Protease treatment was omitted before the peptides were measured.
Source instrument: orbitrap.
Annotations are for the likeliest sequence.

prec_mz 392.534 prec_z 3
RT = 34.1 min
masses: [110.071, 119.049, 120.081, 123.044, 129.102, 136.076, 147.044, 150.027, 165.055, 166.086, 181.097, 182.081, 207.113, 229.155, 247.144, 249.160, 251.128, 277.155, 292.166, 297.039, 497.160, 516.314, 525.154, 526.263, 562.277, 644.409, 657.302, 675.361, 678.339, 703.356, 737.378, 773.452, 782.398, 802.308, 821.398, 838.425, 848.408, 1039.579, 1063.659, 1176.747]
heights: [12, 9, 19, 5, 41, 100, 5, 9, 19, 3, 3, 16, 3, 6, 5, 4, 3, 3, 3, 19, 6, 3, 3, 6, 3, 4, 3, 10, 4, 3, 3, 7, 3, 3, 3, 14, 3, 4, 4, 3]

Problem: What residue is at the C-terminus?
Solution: Y, that is, tyrosine.

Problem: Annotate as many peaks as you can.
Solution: 136.08 = Y immonium; 182.08 = y1; 292.17 = b2; 526.26 = y4; 657.30 = y5

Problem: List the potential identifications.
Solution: KYLNMRSTY - 99%

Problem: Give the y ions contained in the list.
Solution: y1, y4 and y5.